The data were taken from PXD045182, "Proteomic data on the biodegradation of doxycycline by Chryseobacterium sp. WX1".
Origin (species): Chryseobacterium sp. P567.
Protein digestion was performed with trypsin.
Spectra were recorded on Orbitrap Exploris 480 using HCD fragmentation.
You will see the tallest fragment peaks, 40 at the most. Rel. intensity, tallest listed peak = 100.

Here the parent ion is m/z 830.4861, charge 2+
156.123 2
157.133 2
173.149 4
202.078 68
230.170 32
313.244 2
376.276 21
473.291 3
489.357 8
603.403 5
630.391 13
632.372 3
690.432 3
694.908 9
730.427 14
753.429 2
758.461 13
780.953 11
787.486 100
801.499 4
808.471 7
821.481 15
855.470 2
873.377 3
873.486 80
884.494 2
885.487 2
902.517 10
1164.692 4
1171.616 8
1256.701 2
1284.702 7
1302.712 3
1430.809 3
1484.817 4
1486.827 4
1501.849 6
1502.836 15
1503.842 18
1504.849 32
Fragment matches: [(230.170, "cleaved tag"), (376.276, "y1"), (473.291, "int(K(tmt)D)"), (489.357, "y2"), (603.403, "y3"), (630.391, "y7++"), (690.432, "y4"), (694.908, "y8++"), (730.427, "y9++"), (758.461, "b5"), (780.953, "y10++"), (787.486, "y5"), (821.481, "precursor-H2O++"), (855.470, "b6-H2O"), (873.486, "b6"), (884.494, "y6-H2O"), (885.487, "y6-NH3"), (902.517, "y6"), (1171.616, "b9"), (1256.701, "a10"), (1284.702, "b10")]
Candidate sequences:
* VTAEK(tmt)DPSNLK(tmt), 99%
Molecular formula: C67[13C]8H128N16[15N]2O23 | Calculated monoisotopic mass: 1658.9609 Da | Share of listed intensity explained: 66% | Bonds covered: 10 of 10 | Precursor neutral mass: 1658.958 Da | Stretches of unproven order: none